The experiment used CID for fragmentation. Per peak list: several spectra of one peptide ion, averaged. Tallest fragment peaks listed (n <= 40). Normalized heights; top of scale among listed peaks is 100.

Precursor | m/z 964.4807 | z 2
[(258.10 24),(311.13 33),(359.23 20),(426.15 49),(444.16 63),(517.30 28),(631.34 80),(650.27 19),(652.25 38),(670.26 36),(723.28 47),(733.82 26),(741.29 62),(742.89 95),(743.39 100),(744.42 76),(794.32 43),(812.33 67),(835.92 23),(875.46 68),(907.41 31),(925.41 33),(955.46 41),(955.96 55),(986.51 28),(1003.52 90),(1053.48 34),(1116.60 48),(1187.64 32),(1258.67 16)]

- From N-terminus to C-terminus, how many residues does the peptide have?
  A total of 18 residues.

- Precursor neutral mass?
  From (m/z − 1.00728) × 2 we get 1926.947 Da.

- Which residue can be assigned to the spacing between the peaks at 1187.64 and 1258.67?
  Taking the difference yields 71.03, in agreement with alanine (A), residue mass 71.04.

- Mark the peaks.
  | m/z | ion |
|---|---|
| 359.23 | y3 +LAR |
| 517.30 | y5 +SA |
| 631.34 | y6 +N |
| 744.42 | y7 +L |
| 875.46 | y8 +M |
| 1003.52 | y9 +Q |
| 1116.60 | y10 +L |
| 1187.64 | y11 +A |
| 1258.67 | y12 +A |
| 742.89 | y14++ +PE |
| 835.92 | y16++ +AD |
| 258.10 | b2 +EQ |
| 444.16 | b4 +AD |
| 670.26 | b6 +PE |
| 741.29 | b7 +A |
| 812.33 | b8 +A |
| 925.41 | b9 +L |
| 1053.48 | b10 +Q |
| 986.51 | y9-NH3 |
| 311.13 | b3-H2O |
| 426.15 | b4-H2O |
| 652.25 | b6-H2O |
| 723.28 | b7-H2O |
| 794.32 | b8-H2O |
| 907.41 | b9-H2O |
| 955.46 | p-H2O++ |
| 955.96 | p-NH3++ |
| 743.39 | y14++ 13C |

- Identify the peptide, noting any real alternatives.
    EQADPEAALQMLNSALAR (near certain, 99%)

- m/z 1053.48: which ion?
  m/z: 1053.48 | Ion: b10 | Description: the first 10 residues (EQADPEAALQ), charge 1+